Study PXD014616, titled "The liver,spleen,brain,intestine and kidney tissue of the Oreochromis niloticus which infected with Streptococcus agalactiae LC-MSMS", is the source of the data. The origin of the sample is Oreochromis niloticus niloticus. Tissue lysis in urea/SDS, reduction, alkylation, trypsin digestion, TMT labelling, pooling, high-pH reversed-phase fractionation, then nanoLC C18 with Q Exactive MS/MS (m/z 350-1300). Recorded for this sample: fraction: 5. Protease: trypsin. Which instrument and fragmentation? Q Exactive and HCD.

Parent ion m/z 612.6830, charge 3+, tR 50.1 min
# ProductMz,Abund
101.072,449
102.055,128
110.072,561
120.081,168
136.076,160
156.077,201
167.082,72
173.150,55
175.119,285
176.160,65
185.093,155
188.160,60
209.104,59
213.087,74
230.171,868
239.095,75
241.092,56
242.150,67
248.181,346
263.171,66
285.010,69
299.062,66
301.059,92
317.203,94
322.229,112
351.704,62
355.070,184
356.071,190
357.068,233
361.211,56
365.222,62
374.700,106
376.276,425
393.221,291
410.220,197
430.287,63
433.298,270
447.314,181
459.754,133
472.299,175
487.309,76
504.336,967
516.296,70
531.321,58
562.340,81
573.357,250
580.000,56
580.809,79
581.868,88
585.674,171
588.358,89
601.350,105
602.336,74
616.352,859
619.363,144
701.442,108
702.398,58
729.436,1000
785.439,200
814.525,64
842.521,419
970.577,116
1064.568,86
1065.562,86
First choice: (tmt)-SLGELIQTM(ox)NGAK(tmt) (near certain, 99%)
Elemental formula: C73[13C]8H140N18[15N]2O25S | Calculated monoisotopic mass: 1835.0228 Da | Mass error: +2.4 ppm | Share of listed intensity explained: 50% | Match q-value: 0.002 | Taxon: Oreochromis niloticus | Measured neutral mass: 1835.027 Da | Order not shown by the fragments: T8-N10
Peak identities:
m/z 376.276: y1
m/z 447.314: y2
m/z 504.336: y3
m/z 317.203: b1
m/z 430.287: b2
m/z 487.309: b3
m/z 616.352: b4
m/z 729.436: b5
m/z 842.521: b6
m/z 970.577: b7
m/z 601.350: y4-NH3
m/z 374.700: y5-NH3²⁺
m/z 602.336: y9-NH3²⁺
m/z 588.358: a4
m/z 701.442: a5
m/z 814.525: a6
m/z 101.072: immonium Q
m/z 102.055: immonium E
m/z 230.171: intact tag